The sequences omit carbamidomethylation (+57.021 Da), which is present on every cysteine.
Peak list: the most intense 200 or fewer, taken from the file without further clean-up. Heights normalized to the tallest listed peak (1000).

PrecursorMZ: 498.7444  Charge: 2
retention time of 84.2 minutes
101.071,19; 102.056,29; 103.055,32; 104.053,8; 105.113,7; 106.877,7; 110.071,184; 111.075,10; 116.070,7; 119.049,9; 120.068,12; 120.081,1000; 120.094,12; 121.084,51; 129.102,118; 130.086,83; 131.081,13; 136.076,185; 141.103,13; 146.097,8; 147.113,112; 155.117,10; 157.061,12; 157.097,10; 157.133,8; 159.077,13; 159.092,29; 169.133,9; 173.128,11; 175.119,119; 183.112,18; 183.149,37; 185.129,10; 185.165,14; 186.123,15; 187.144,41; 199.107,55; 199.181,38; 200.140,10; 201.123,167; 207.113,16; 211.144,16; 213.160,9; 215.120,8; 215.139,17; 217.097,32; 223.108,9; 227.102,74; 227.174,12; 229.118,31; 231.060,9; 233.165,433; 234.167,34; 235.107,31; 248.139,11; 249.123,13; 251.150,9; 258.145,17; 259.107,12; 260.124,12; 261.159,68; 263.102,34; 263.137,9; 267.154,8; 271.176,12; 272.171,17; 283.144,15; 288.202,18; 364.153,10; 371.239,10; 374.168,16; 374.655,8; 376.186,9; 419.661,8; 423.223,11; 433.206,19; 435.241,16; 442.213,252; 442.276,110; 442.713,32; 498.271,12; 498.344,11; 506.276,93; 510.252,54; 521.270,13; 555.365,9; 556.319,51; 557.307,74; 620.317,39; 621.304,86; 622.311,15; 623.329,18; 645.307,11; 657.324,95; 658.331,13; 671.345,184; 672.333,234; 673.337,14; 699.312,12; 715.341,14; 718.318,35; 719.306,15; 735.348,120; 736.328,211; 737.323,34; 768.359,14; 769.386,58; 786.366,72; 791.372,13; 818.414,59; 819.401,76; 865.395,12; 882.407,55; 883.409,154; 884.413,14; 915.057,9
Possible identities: {"LFDN(+0.98)AM(+15.99)LR": 0.98}
Modifications: deamidation on N4 and oxidation on M6
Molecular formula: C43H69N11O14S
Measured neutral mass: 995.474 Da
Stretches of unproven order: none
Peaks accounted for:
104.053,imm M
120.081,imm F
121.084,imm F M+1
175.119,y1
231.060,int(DN(+0.98))
233.165,a2
234.167,a2 M+1
235.107,int(FD-CO)
261.159,b2
263.102,int(FD)
271.176,y2-NH3
288.202,y2
371.239,y3-CH4SO
376.186,b3
435.241,y3
442.276,y4-CH4SO
506.276,y4
557.307,y5-CH4SO
621.304,y5
622.311,y5 M+1
672.333,y6-CH4SO
673.337,y6-CH4SO M+1
718.318,y6-H2O
719.306,y6-NH3
736.328,y6
819.401,y7-CH4SO
865.395,y7-H2O
883.409,y7
884.413,y7 M+1

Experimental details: Species: Homo sapiens. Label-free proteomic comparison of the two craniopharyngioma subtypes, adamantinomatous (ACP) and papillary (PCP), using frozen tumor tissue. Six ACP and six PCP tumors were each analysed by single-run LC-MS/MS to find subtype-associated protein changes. Recorded for this sample: material: tumor tissue; clinical group: adamantinomatous craniopharyngioma. Proteins were subjected to digestion with trypsin. Instrument: Q Exactive Plus, HCD.